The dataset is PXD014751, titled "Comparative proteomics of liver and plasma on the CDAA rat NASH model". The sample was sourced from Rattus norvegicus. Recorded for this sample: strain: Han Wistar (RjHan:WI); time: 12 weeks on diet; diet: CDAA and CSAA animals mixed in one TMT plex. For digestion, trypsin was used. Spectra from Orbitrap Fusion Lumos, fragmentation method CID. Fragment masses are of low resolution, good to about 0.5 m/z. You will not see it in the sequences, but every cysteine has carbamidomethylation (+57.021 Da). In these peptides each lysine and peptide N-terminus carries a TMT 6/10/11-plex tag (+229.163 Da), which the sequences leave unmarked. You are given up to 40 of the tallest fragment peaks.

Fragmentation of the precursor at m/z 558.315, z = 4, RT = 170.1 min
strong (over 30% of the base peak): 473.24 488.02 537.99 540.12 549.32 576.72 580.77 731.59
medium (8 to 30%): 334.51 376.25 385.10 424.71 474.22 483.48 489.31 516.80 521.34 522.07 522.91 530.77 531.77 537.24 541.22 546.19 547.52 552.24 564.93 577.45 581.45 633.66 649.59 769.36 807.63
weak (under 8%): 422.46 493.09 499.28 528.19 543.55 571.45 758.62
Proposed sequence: SFGM[+15.9949]TPVLPAFAGHVPK (99%)
Modified residues: oxidation on M4
Theoretical neutral mass: 2229.2386 Da
Matched intensity: 48%
From protein: Alpha-N-acetylglucosaminidase (Naglu, D3ZZL3)
Organism: Rattus norvegicus
Ion assignments:
- y1, 376.25
- y9^3 or b5^2, 385.10
- y2, 473.24
- y12^3, 488.02
- b3, 521.34
- y8^2, 528.19
- b8^2, 540.12
- y9^2, 576.72
- y10^2, 633.66
- y12^2, 731.59
- b5, 769.36